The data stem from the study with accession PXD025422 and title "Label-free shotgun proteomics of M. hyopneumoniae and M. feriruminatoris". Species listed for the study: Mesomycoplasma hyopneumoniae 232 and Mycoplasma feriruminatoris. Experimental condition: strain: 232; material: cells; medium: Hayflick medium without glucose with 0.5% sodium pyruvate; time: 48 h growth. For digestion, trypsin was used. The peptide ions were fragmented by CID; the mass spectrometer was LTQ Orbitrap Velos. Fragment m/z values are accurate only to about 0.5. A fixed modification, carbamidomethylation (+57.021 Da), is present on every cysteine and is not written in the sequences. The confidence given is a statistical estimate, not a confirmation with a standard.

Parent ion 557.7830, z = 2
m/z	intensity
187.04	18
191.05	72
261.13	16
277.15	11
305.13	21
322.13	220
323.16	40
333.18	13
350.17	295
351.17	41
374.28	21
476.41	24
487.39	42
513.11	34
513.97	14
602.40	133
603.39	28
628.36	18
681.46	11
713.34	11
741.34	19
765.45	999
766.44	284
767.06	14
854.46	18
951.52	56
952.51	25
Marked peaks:
374.28,y(3)
487.39,y(4)
602.40,y(5)
765.45,y(6)
476.41,y(7)^2
350.17,b(2)
513.11,b(3)
628.36,b(4)
741.34,b(5)
854.46,b(6)
322.13,a(2)
351.17,b(2) isotope
513.97,b(3) isotope
603.39,y(5) isotope
766.44,y(6) isotope
Putative peptide: YWYDLLNK (0.99)
Modifications: none
Chemical formula: C55H75N11O14
Share of listed intensity explained: 88%
Bond coverage: 6 of 7
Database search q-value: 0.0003
Protein's organism: Mesomycoplasma hyopneumoniae
Residues whose order the peaks leave open: N7-K8